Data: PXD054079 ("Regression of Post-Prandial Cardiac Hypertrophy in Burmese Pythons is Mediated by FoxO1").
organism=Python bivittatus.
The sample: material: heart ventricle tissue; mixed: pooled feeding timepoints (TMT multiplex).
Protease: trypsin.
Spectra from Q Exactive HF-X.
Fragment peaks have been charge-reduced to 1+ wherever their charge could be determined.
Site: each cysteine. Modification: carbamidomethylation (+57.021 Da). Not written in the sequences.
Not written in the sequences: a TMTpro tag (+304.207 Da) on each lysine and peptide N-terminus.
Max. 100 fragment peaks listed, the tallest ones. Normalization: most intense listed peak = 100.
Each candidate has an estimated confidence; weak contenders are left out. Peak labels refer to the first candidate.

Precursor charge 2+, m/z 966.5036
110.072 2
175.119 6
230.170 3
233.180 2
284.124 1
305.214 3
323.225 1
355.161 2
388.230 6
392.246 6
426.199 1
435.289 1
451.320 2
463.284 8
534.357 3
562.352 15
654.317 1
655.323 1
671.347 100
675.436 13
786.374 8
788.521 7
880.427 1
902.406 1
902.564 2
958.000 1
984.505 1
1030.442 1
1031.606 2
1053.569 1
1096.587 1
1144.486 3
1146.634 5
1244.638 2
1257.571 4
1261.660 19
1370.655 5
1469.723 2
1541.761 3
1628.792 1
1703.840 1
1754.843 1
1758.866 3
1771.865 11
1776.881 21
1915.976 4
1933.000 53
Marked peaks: [(671.35, "y7+"), (1261.66, "b9+"), (562.35, "b3+"), (675.44, "b4+"), (786.37, "y8+"), (463.28, "b2+"), (788.52, "b5+"), (175.12, "y1+"), (392.25, "b1+"), (388.23, "y4+"), (1370.66, "y13+"), (1146.63, "b8+"), (1257.57, "y12+"), (1144.49, "y11+"), (534.36, "a3+"), (305.21, "whole tag"), (902.56, "b6+"), (1244.64, "b9-NH3+"), (1469.72, "y14+"), (355.16, "int. PGEA"), (1031.61, "b7+"), (1030.44, "y10+"), (284.12, "int. PGE"), (426.20, "int. PGEAA"), (435.29, "a2+"), (654.32, "y7-NH3+")]
Peptide matches:
  SAVLLNEDDPGEAAAR (prob. 0.99)
PTMs: only the fixed ones | Chemical formula: C75[13C]7H135N21[15N]2O30 | Calculated monoisotopic mass: 1930.9921 Da | Mass error: +0.3 ppm | Share of listed intensity explained: 66% | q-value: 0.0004 | Protein match: Nuclear pore complex protein (NUP107, A0A9F2KUB7) | Location: 128-143 | Precursor neutral mass: 1930.993 Da